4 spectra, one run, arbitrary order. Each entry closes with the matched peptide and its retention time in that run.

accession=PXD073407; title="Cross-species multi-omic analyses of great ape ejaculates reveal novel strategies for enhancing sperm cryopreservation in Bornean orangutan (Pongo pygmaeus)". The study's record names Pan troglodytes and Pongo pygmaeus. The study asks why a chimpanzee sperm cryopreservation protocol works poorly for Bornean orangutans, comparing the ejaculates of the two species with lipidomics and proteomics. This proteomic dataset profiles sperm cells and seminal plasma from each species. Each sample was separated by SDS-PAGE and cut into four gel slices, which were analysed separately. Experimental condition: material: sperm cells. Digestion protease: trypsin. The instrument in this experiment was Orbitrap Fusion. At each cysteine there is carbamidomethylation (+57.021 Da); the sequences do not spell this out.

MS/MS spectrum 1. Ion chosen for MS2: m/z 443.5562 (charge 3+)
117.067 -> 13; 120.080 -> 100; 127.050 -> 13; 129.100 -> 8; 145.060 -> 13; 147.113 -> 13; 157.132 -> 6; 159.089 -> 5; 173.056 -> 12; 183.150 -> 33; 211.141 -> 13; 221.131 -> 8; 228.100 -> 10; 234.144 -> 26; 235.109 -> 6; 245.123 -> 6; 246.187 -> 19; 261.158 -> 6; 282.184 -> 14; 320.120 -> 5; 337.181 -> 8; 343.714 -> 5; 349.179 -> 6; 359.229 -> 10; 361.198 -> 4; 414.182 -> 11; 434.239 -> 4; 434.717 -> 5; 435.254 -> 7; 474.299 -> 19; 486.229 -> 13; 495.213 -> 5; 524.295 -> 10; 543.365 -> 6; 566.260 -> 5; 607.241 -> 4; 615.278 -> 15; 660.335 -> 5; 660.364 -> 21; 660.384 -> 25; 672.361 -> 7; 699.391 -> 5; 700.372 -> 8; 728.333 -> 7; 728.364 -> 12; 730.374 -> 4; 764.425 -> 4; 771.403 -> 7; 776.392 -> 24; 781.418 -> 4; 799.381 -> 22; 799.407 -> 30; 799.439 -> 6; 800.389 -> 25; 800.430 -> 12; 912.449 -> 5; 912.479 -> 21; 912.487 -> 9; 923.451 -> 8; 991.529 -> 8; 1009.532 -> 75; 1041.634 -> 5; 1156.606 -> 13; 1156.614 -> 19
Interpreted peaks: 120.080 imm F; 1009.532 y9+; 799.407 y7+; 234.144 y2+; 912.479 y8+; 615.278 y5+; 486.229 y4+; 147.113 y1+; 1156.606 y10+; 145.060 a2+; 728.364 y6+; 173.056 b2+; 337.181 y9+++; 991.529 y9-H2O+; 235.109 y4-NH3++; 320.120 b3+
Proposed sequence: GDFPIALEHDSK (high, 99%)
Retention time: 35.3 min

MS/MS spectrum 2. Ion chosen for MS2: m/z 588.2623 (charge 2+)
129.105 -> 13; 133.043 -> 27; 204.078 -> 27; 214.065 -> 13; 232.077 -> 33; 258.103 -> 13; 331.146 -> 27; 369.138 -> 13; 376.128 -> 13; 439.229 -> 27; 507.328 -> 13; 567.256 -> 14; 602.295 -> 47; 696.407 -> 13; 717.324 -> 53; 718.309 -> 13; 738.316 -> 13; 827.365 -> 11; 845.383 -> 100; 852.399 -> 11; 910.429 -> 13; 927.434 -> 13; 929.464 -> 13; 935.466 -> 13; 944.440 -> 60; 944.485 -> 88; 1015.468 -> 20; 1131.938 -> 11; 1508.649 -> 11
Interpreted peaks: 845.383 y6+; 944.440 y7+; 717.324 y5+; 602.295 y4+; 232.077 b2+; 133.043 a1+; 204.078 a2+; 331.146 b3+; 439.229 y3+; 1015.468 y8+; 214.065 b2-H2O+; 927.434 y7-NH3+; 827.365 y6-H2O+
Proposed sequence: CAVQDYTYR (high, 99%)
Retention time: 25.6 min

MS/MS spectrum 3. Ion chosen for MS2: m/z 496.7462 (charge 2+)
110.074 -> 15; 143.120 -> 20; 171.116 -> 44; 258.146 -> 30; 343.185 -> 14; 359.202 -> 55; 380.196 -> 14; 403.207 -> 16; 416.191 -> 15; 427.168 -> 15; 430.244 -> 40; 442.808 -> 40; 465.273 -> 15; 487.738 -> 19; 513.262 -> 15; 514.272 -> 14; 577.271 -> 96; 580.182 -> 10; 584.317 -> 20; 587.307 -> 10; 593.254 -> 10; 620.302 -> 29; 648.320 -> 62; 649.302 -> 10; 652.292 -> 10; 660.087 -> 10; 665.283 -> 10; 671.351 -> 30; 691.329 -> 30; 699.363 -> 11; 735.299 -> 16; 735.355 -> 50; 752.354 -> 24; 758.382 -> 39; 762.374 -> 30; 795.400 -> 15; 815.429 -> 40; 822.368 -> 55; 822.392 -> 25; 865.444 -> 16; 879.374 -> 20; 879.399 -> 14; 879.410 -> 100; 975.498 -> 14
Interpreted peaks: 577.271 y5+; 648.320 y6+; 359.202 y3+; 822.368 y8+; 735.355 y7+; 171.116 b2+; 430.244 y4+; 758.382 y8-CH4SO+; 258.146 b3+; 671.351 y7-CH4SO+; 584.317 y6-CH4SO+; 143.120 a2+; 487.738 parent-H2O++; 879.399 y9+
Proposed sequence: LGSSAM(ox)APSR (high, 99%)
Retention time: 17.1 min

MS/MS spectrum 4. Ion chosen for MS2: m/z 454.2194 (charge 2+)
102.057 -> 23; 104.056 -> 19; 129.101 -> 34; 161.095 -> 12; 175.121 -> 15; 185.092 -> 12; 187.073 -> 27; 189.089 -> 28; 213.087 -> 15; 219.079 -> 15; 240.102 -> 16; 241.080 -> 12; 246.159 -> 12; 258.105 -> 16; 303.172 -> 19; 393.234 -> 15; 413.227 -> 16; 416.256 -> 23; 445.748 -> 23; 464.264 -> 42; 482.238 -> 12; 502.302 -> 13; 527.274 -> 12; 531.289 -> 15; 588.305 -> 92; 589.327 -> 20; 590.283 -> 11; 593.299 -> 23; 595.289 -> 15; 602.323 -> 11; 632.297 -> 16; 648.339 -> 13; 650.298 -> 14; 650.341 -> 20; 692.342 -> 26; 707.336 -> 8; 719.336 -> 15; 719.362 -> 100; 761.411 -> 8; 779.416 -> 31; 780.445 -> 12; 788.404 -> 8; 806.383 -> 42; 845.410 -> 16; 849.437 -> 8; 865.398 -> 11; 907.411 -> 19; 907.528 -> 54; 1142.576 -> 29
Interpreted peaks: 719.362 y6+; 588.305 y5+; 806.383 y7+; 189.089 b2+; 416.256 y3+; 303.172 y2+; 175.121 y1+; 531.289 y4+; 161.095 a2+
Proposed sequence: TSMGDLQR (high, 99%)
Retention time: 20.6 min